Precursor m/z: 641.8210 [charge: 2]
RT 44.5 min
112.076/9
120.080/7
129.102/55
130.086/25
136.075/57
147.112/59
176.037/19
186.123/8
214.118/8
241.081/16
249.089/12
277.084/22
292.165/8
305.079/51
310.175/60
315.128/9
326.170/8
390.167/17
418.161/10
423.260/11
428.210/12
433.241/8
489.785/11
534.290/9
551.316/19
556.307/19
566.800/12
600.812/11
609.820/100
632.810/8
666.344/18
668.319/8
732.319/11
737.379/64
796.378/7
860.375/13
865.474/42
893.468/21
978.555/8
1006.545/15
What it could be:
#1 [Formyl]-M[Oxidation]ELKADQLYK (90%)
PTMs: formylation on the N-terminus and oxidation on M1 | Chemical formula: C56H91N13O19S | Monoisotopic mass: 1281.6275 Da | Precursor mass error: -0.0 ppm | Backbone bonds with an ion: 9 of 9 | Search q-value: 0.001
Marked peaks: y1-H2O (129.102), y1-NH3 (130.086), immonium Y (136.075), y1 (147.112), b1 (176.037), b2-CH4SO (241.081), a2 (277.084), y2-H2O (292.165), b2 (305.079), y2 (310.175), int ADQ (315.128), a3 (390.167), b3 (418.161), y3 (423.260), int ADQL (428.210), y7^2+ (433.241), y8^2+ (489.785), y4-NH3 (534.290), y4 (551.316), parent-CH4SO^2+ (609.820), parent-H2O^2+ (632.810), y5 (666.344), b6-CH4SO (668.319), b6 (732.319), y6 (737.379), b7-CH4SO (796.378), b7 (860.375), y7 (865.474), y8 (978.555)

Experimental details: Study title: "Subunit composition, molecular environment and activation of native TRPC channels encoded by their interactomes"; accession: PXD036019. Species listed for the study: Mus musculus and Rattus norvegicus. Sample conditions: material: brain plasma membrane-enriched fraction; genotype: TRPC1 knockout; treatment: affinity purification with anti-TRPC1 antibodies (1A+1B); extract: solubilised in ComplexioLyte CL-91. Protease used: trypsin.